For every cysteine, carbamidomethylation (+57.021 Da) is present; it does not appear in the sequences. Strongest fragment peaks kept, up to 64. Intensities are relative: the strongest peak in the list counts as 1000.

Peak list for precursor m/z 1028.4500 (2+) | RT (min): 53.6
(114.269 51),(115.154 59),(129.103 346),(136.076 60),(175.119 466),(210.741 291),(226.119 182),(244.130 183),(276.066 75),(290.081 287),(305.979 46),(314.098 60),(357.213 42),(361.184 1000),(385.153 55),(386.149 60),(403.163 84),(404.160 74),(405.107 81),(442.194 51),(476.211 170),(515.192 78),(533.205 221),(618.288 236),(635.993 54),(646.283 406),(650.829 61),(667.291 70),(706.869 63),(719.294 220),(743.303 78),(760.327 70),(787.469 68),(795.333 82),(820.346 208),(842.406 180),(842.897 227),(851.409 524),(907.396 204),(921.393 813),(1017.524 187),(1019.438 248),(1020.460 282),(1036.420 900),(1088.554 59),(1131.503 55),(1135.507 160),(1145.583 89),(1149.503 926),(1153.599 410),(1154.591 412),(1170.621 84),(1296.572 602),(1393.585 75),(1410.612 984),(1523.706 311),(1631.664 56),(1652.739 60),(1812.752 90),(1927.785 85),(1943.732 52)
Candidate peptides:
  KDCEINFLDTTNEDGER, 0.99
Precursor mass error: +0.2 ppm
Intensity explained: 71%
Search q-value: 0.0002
From protein: Uridine kinase (CD630_05570, Q189A1)
Organism: Clostridioides difficile
Precursor neutral mass: 2054.885 Da
Residues the ladder does not order: N12-E13, G15-E16
Explained peaks:
175.119: y1
226.119: b2-H2O
244.130: b2
276.066: internal-DC
290.081: internal-CE
361.184: y3
385.153: internal-CEI-H2O
386.149: b3-H2O
403.163: internal-CEI
404.160: b3
405.107: internal-DCE
476.211: y4
515.192: b4-H2O
533.205: b4
618.288: a5
646.283: b5
719.294: y6
743.303: b6-NH3
760.327: b6
820.346: y7
907.396: b7
921.393: y8
1019.438: p-H2O++
1036.420: y9
1131.503: y10-H2O
1135.507: b9
1149.503: y10
1296.572: y11
1393.585: y12-NH3
1410.612: y12
1523.706: y13
1652.739: y14
1812.752: y15
1927.785: y16

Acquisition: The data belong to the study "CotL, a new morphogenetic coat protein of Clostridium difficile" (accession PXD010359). The sample originates from Clostridioides difficile 630. Recorded for this sample: strain: 630; material: spores; extract: total spore proteins, urea 8 M. Digestion of the proteins employed trypsin. Precursors were fragmented using HCD; instrument: Q Exactive HF.